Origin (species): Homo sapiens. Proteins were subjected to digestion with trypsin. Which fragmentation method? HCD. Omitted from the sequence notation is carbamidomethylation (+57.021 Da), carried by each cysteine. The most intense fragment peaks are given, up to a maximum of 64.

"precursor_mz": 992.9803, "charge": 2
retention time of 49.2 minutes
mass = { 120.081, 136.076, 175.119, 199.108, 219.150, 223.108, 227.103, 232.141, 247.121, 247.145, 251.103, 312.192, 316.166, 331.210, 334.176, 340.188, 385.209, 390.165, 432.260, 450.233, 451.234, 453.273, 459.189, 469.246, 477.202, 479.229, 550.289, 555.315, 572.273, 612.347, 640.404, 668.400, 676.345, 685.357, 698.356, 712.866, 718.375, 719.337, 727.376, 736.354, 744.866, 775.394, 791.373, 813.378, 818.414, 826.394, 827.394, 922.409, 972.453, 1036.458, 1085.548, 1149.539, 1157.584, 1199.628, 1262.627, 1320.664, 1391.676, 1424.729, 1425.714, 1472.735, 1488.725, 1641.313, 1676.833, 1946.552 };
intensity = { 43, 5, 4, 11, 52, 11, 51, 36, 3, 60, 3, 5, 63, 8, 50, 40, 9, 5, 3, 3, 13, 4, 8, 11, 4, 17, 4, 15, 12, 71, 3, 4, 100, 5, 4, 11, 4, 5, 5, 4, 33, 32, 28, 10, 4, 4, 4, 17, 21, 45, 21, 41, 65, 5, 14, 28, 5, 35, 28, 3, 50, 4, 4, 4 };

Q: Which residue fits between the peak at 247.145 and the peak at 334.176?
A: Observed 87.031, residue mass 87.032, matched to serine (S).

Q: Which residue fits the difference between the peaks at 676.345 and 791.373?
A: The spacing comes out at 115.028. That corresponds to aspartate (D), residue mass 115.027.

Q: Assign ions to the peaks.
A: 175.119 = y1 | 232.141 = y2 | 331.210 = y3 | 432.260 = y4 | 676.345 = y6 | 791.373 = y7 | 922.409 = y8 | 1036.458 = y9 | 1149.539 = y10 | 1262.627 = y11 | 1391.676 = y12 | 1488.725 = y13 | 744.866 = y13^2+ | 826.394 = y14^2+ | 247.145 = b2 | 334.176 = b3 | 612.347 = y6-CH4SO | 727.376 = y7-CH4SO | 972.453 = y9-CH4SO | 1085.548 = y10-CH4SO | 1424.729 = y13-CH4SO | 712.866 = y13-CH4SO^2+ | 736.354 = y13-NH3^2+ | 316.166 = b3-H2O | 479.229 = b4-H2O | 818.414 = b7-H2O | 219.150 = a2 | 199.108 = internal-PE-CO | 223.108 = internal-SY-CO | 227.103 = internal-PE | 251.103 = internal-SY | 340.188 = internal-PEI | 390.165 = internal-YPE | 453.273 = internal-PEIL | 477.202 = internal-SYPE | 698.356 = internal-PEILNM | 120.081 = Imm-F | 136.076 = Imm-Y

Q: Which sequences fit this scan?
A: FVSYPEILNMDPM(+15.99)TVGR [99%]